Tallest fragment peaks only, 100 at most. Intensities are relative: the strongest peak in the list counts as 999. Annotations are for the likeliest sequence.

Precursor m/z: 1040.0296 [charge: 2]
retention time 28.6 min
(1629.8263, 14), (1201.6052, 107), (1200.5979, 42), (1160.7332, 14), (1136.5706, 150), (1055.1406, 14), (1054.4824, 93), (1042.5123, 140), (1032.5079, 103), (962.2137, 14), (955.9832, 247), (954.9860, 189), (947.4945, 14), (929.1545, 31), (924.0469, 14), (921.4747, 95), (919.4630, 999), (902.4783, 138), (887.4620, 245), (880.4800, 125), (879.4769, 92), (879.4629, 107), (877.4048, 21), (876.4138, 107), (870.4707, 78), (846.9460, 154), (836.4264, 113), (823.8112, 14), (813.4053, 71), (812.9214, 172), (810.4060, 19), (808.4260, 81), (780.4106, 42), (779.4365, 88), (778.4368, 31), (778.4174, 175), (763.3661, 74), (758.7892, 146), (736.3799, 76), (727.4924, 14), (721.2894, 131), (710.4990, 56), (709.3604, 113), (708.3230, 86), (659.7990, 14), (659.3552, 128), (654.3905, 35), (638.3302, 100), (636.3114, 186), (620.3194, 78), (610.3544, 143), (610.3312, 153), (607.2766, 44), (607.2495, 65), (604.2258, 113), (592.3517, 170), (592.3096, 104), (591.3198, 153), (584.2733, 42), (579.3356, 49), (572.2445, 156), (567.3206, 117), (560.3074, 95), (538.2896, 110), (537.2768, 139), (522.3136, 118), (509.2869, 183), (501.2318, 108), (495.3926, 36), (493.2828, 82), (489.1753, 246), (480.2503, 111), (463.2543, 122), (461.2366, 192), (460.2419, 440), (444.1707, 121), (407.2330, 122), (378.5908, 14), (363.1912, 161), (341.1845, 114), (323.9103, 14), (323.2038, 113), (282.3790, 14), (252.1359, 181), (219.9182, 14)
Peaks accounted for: 363.1912 = y3+; 460.2419 = y4+; 607.2766 = y5+; 708.3230 = y6+; 876.4138 = y8+; 1200.5979 = y11+; 919.4630 = y17++; 954.9860 = y18++; 493.2828 = b6+; 592.3517 = b7+; 778.4174 = b8+; 879.4769 = b9+; 887.4620 = y17-CH4SO++; 252.1359 = int. PGP; 638.3302 = int. PGPVWT
Peptide: AVAPGPVWTPVQPATM[Oxidation]PSEK, secure, 99%
Modifications: oxidation on M16 | Formula: C94H147N23O28S | Calculated mass: 2078.0507 Da | Intensity explained: 33% | Bond coverage: 11 of 19 | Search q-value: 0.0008 | Specificity: one end was not made by the enzyme | Order taken from the database: A1-V2, P4-P6, P10-Q12, P13-A14, S18-K20

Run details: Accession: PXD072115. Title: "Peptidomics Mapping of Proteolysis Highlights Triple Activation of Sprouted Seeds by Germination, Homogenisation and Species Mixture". Spectrometer: timsTOF Pro.